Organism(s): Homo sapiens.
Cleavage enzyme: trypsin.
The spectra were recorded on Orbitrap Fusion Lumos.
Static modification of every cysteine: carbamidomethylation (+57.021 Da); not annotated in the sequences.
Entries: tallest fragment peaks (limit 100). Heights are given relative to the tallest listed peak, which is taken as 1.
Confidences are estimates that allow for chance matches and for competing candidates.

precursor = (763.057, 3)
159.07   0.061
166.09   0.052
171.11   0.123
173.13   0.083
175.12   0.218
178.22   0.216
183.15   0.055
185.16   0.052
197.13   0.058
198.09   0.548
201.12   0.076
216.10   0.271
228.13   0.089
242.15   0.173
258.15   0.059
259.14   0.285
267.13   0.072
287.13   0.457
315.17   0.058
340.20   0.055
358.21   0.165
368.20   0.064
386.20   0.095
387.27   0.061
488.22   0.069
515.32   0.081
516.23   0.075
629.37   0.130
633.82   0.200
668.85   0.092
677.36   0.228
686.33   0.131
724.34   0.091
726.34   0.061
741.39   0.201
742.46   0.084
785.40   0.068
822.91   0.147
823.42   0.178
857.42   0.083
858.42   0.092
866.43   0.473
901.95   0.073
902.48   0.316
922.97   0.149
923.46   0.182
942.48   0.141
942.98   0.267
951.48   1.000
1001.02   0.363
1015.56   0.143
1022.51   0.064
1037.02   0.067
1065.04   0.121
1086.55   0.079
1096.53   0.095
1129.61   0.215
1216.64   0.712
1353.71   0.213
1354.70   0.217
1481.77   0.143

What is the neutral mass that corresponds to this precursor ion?
The expression (m/z − 1.00728) × 3 evaluates to 2286.149 Da.

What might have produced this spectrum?
ASGAVGLSYGAHSNLCINQLVR
P(correct): 0.99

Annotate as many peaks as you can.
951.48 y17^2+
1216.64 y10
198.09 b3-H2O
866.43 y15^2+
287.13 b4
1001.02 y18^2+
902.48 y7
259.14 a4
216.10 b3
942.98 y17-NH3^2+
677.36 y11^2+
175.12 y1
1354.70 y11 13C
1129.61 y9
1353.71 y11
741.39 y13^2+
823.42 y14^2+ 13C
242.15 internal QL
358.21 a5
922.97 y16^2+
822.91 y14^2+
1015.56 y8
1481.77 y13
942.48 y17-H2O^2+
629.37 y5
171.11 internal AV
1065.04 y20^2+
386.20 b5
668.85 y11-NH3^2+
228.13 internal NL
742.46 y6
173.13 internal LS-CO
857.42 y15-H2O^2+
515.32 y4
201.12 internal LS
368.20 b5-H2O
387.27 y3
159.07 b2
258.15 internal GLS
315.17 internal SNL

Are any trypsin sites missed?
Zero missed sites.